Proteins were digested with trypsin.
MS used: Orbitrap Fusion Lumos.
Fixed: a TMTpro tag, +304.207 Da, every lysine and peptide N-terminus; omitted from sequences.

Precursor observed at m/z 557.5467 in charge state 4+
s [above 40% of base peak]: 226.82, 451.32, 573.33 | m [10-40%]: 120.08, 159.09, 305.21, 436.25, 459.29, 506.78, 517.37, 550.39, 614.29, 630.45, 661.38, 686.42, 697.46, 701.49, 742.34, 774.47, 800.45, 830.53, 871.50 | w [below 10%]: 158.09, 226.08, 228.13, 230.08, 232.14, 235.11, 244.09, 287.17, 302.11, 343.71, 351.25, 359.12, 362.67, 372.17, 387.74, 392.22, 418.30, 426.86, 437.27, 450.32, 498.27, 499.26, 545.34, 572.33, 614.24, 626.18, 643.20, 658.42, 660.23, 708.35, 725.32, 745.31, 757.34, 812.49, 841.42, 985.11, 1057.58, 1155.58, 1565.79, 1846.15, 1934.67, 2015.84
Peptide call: PGNINAWDNEDFVK (99%)
Monoisotopic mass: 2226.1566 Da; Error: +0.5 ppm; Measured neutral mass: 2226.158 Da
Peak identities:
120.08 F immonium
159.09 W immonium
226.08 int NE-H2O
228.13 int NI
230.08 int DN
244.09 int NE
302.11 int WD
305.21 tag ion
359.12 int DNE
372.17 int NAW
451.32 y1
459.29 b2
545.34 a3
550.39 y2
573.33 b3
658.42 a4
686.42 b4
697.46 y3
800.45 b5
812.49 y4
871.50 b6
1057.58 b7
1155.58 b8-NH3